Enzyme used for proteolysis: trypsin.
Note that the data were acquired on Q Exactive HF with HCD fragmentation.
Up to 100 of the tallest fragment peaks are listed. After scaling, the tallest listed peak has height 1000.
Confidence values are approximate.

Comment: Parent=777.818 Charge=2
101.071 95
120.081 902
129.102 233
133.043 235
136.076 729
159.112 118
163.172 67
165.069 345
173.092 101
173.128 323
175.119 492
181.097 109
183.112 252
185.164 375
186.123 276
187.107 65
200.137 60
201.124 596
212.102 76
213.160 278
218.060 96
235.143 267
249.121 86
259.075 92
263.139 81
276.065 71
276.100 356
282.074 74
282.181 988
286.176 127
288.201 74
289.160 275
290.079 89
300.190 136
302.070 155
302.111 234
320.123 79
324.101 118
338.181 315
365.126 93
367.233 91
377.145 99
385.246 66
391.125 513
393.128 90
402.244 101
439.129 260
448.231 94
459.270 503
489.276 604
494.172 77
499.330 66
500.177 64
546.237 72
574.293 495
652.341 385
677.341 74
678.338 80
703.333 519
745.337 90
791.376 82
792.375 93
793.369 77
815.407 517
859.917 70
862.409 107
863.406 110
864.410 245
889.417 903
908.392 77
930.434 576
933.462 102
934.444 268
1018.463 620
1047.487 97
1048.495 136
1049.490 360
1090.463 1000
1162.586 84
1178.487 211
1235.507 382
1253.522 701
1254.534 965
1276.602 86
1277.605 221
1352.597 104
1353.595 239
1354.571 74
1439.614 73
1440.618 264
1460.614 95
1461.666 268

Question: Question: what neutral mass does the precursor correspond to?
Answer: A neutral mass of 1553.621 Da follows from (m/z − 1.00728) × 2.

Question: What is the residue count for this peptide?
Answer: Number of residues: 13.

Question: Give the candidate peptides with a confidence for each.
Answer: GDFGC(cam)EWEDGNLR
Certainty: very strong, 99%

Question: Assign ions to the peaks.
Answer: 889.417 y7, 120.081 imm(F), 1018.463 y8, 703.333 y6, 459.270 y4, 574.293 y5, 175.119 y1, 1235.507 y10, 133.043 imm(C(cam)), 302.111 b3-H2O, 1178.487 y9, 402.244 y3, 377.145 b4, 365.126 int. FGC(cam), 320.123 b3, 494.172 int. FGC(cam)E, 288.201 y2

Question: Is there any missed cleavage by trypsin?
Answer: None present.